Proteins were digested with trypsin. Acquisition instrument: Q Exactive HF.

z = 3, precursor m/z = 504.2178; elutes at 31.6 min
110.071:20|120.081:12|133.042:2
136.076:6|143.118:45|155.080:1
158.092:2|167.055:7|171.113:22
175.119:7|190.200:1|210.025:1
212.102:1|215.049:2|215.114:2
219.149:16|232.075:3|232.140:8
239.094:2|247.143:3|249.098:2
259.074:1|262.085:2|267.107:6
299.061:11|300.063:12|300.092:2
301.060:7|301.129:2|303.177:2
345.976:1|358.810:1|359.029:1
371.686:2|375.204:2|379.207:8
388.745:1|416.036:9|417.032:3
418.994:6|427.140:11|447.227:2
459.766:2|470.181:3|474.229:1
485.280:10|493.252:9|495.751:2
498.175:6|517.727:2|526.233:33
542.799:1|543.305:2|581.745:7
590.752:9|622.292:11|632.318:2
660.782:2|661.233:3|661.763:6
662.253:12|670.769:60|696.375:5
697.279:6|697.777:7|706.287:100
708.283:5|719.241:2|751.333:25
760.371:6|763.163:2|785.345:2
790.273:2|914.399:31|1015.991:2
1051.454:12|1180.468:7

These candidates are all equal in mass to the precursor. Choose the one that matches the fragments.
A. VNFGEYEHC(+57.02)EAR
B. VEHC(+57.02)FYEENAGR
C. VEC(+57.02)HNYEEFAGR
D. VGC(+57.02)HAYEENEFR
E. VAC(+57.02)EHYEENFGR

E = VAC(+57.02)EHYEENFGR. Matched b and y ions per candidate: 3 for A, 4 for B, 4 for C, 2 for D and 13 for E.

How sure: firm, 99%
Identified fragments:
- 706.29: y11++
- 670.77: y10++
- 143.12: a2
- 526.23: y8++
- 914.40: y7
- 751.33: y6
- 171.11: b2
- 110.07: immonium H
- 662.25: y10-NH3++
- 120.08: immonium F
- 1051.45: y8
- 427.14: C(+57.02)EH internal
- 622.29: y5
- 493.25: y4
- 590.75: y9++
- 379.21: y3
- 232.14: y2
- 175.12: y1
- 697.78: y11-NH3++
- 581.75: y9-H2O++
- 661.76: y10-H2O++
- 498.18: AC(+57.02)EH internal
- 697.28: y11-H2O++
- 136.08: immonium Y
- 267.11: EH internal
- 232.08: AC(+57.02) internal
- 133.04: immonium C(cam)
- 158.09: y1-NH3
- 249.10: EH-H2O internal
- 301.13: HY internal
- 215.11: y2-NH3